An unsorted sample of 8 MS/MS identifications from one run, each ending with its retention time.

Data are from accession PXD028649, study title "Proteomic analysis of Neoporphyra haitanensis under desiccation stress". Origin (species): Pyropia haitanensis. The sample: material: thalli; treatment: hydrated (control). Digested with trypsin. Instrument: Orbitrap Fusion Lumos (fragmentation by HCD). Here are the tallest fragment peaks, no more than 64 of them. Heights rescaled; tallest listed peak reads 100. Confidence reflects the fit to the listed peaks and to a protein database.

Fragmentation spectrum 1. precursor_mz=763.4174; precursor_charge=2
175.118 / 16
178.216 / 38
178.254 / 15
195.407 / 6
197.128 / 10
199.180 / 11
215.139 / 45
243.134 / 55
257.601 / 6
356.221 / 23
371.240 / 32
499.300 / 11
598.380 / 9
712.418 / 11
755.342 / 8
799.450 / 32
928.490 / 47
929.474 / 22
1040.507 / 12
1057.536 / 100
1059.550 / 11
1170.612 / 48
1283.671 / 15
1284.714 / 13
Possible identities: {"ELLIEESNVQPVR": "high, 99%"}
Peaks accounted for: 175.118 y1; 371.240 y3; 499.300 y4; 712.418 y6; 799.450 y7; 928.490 y8; 1057.536 y9; 1170.612 y10; 1283.671 y11; 243.134 b2; 356.221 b3; 1040.507 y9-NH3; 215.139 a2; 197.128 internal-PV
Elution time: 36.1 minutes

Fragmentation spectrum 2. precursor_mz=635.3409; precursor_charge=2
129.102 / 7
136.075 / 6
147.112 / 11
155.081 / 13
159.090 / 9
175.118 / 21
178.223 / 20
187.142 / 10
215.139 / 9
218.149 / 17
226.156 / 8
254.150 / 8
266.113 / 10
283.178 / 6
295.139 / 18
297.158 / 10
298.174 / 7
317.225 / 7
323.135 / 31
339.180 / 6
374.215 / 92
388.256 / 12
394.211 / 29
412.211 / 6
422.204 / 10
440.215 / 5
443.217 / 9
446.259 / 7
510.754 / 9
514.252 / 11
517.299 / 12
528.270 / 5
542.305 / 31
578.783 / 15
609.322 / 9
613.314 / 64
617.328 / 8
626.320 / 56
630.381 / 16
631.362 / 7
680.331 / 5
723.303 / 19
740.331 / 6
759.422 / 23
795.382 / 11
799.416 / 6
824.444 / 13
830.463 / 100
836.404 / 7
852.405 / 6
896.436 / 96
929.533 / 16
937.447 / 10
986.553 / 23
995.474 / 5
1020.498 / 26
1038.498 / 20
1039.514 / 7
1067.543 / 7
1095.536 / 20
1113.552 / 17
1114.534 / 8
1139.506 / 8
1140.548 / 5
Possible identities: {"EGPGVAELEAVAK": "high, 99%"}
Peaks accounted for: 147.112 y1; 218.149 y2; 388.256 y4; 517.299 y5; 630.381 y6; 759.422 y7; 830.463 y8; 929.533 y9; 986.553 y10; 542.305 y11++; 440.215 b5; 129.102 y1-H2O; 266.113 b3-H2O; 323.135 b4-H2O; 422.204 b5-H2O; 254.150 internal-PGV; 443.217 internal-AELE
Elution time: 36.1 minutes

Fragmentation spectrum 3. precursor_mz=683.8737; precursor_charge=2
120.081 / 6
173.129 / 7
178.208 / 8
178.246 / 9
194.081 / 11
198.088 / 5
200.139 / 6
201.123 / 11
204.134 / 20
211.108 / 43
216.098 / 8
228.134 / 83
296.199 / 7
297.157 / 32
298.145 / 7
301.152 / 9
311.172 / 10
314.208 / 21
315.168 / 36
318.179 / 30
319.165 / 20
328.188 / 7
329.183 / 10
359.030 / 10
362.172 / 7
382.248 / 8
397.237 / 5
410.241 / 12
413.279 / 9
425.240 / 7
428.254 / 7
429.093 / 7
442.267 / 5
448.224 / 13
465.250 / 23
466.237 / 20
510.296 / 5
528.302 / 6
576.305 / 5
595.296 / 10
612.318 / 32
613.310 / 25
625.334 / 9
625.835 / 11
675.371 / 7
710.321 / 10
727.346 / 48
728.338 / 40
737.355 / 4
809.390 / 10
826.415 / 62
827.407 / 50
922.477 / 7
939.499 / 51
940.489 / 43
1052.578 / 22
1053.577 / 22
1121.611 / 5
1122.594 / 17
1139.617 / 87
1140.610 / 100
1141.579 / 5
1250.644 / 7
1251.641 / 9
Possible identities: {"VQSLLVDFFNGK": "high, 99%"}
Peaks accounted for: 204.134 y2; 318.179 y3; 465.250 y4; 612.318 y5; 727.346 y6; 826.415 y7; 939.499 y8; 1052.578 y9; 1139.617 y10; 228.134 b2; 315.168 b3; 428.254 b4; 301.152 y3-NH3; 448.224 y4-NH3; 595.296 y5-NH3; 710.321 y6-NH3; 809.390 y7-NH3; 922.477 y8-NH3; 1121.611 y10-H2O; 1122.594 y10-NH3; 1250.644 y11-NH3; 625.334 y11-H2O++; 211.108 b2-NH3; 297.157 b3-H2O; 298.145 b3-NH3; 410.241 b4-H2O; 200.139 a2; 173.129 internal-SL-CO; 198.088 internal-QS-H2O; 201.123 internal-SL; 216.098 internal-QS; 296.199 internal-SLL-H2O; 311.172 internal-QSL-H2O; 314.208 internal-SLL; 328.188 internal-LVD; 329.183 internal-QSL; 362.172 internal-VDF; 413.279 internal-SLLV; 442.267 internal-QSLL; 120.081 immonium F; 625.835 y11-H2O++ iso1; 1053.577 y9 iso1; 1251.641 y11-NH3 iso1
Elution time: 58.1 minutes

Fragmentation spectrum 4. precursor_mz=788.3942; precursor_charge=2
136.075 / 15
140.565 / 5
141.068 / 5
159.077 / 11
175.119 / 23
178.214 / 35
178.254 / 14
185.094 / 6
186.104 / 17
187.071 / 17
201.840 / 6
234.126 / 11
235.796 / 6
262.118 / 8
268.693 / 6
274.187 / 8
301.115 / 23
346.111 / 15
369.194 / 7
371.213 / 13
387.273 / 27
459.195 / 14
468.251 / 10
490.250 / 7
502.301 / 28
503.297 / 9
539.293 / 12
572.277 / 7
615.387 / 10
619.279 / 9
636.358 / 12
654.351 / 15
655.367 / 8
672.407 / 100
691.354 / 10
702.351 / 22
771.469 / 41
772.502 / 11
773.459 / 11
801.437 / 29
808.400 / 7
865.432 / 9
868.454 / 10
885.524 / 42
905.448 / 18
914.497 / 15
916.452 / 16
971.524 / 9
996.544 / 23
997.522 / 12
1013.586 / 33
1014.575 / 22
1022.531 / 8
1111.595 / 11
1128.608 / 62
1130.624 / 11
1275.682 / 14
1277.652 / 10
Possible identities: {"GENFDQNVGIDIVR": "high, 99%"}
Peaks accounted for: 175.119 y1; 274.187 y2; 387.273 y3; 502.301 y4; 615.387 y5; 672.407 y6; 771.469 y7; 885.524 y8; 1013.586 y9; 1128.608 y10; 1275.682 y11; 187.071 b2; 301.115 b3; 655.367 y6-NH3; 996.544 y9-NH3; 1111.595 y10-NH3; 159.077 a2; 234.126 internal-NF-CO; 262.118 internal-NF
Elution time: 40.4 minutes

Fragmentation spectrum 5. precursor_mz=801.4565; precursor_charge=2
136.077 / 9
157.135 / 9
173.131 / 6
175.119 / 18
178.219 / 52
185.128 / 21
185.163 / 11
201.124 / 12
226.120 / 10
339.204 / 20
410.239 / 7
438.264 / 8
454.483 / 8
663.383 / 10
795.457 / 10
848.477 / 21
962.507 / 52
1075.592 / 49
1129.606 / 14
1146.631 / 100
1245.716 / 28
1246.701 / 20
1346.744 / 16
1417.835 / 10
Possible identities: {"LAATVALNNALEFVR": "high, 99%"}
Peaks accounted for: 175.119 y1; 663.383 y5; 962.507 y8; 1075.592 y9; 1146.631 y10; 1346.744 y12; 185.128 b2; 1129.606 y10-NH3; 339.204 b4-H2O; 157.135 a2; 201.124 internal-TV
Elution time: 56.6 minutes

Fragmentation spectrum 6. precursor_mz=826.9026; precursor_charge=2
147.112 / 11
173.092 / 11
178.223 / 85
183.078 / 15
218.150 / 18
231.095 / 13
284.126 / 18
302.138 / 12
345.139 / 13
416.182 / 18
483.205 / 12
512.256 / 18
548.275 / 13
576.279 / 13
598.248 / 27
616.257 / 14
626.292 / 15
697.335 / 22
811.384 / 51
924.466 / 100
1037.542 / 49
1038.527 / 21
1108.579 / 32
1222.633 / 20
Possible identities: {"EATENAILNANYMAK": "high, 99%"}
Peaks accounted for: 147.112 y1; 218.150 y2; 512.256 y4; 626.292 y5; 697.335 y6; 811.384 y7; 924.466 y8; 1037.542 y9; 1108.579 y10; 1222.633 y11; 302.138 b3; 616.257 b6; 183.078 b2-H2O; 284.126 b3-H2O; 598.248 b6-H2O; 173.092 a2; 345.139 internal-TEN
Elution time: 35.2 minutes

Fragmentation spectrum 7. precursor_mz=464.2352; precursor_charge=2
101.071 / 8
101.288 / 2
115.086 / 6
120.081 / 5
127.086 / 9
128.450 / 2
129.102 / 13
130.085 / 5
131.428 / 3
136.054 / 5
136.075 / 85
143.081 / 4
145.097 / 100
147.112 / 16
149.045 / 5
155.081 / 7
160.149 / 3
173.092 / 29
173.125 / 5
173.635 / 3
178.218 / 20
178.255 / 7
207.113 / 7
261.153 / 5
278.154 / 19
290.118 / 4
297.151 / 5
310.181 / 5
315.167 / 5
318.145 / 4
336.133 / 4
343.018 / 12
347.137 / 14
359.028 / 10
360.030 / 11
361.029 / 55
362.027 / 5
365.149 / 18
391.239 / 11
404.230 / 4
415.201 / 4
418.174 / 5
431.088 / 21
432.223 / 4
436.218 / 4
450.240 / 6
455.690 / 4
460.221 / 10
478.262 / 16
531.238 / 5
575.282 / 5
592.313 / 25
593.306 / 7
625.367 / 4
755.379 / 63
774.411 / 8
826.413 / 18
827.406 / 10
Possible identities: {"TAYNSIMK": "high, 99%"}
Peaks accounted for: 147.112 y1; 278.154 y2; 391.239 y3; 478.262 y4; 592.313 y5; 755.379 y6; 826.413 y7; 173.092 b2; 129.102 y1-H2O; 130.085 y1-NH3; 575.282 y5-NH3; 155.081 b2-H2O; 318.145 b3-H2O; 145.097 a2; 315.167 internal-NSI; 347.137 internal-YNS-H2O; 365.149 internal-YNS; 136.075 immonium Y
Elution time: 17.3 minutes

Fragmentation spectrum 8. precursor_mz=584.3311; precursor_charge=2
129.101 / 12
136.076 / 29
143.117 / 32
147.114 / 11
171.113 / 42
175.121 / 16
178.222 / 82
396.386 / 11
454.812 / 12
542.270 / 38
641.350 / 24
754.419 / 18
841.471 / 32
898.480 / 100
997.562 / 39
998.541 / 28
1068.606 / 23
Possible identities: {"VAVGSLVGFYR": "high, 99%"}
Peaks accounted for: 175.121 y1; 542.270 y4; 641.350 y5; 754.419 y6; 841.471 y7; 898.480 y8; 997.562 y9; 1068.606 y10; 171.113 b2; 143.117 a2; 136.076 immonium Y
Elution time: 45.6 minutes